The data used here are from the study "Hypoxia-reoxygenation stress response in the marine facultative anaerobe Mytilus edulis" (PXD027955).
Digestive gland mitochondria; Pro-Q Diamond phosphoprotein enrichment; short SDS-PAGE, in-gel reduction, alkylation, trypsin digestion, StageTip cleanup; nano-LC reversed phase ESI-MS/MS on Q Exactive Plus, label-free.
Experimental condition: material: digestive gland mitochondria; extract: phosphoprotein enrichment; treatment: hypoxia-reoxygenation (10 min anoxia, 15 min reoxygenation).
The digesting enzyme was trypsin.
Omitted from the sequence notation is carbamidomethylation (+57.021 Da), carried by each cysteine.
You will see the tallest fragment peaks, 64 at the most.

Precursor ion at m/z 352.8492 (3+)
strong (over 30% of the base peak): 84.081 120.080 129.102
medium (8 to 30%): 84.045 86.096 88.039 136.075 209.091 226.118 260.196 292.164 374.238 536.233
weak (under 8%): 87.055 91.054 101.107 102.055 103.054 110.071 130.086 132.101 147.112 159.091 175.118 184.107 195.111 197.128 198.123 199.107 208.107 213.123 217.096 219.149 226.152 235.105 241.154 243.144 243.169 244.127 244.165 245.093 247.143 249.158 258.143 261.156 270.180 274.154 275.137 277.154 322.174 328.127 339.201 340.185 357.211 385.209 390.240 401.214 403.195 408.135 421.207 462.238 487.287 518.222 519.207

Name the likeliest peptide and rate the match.
KYDEFNKL
Confidence: 98%

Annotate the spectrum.
84.045 is immonium E-H2O; 84.081 is immonium K-NH3; 86.096 is immonium L/I; 87.055 is immonium N; 88.039 is immonium D; 101.107 is a1; 102.055 is immonium E; 120.080 is immonium F; 132.101 is y1; 136.075 is immonium Y; 243.169 is y2-NH3; 260.196 is y2; 261.156 is y4++; 274.154 is b2-H2O; 275.137 is b2-NH3; 292.164 is b2; 357.211 is y3-NH3; 374.238 is y3; 408.135 is int(YDE); 518.222 is b4-H2O; 519.207 is b4-NH3; 536.233 is b4

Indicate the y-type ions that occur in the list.
y1, y2, y3 and y4.

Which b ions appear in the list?
b2 and b4.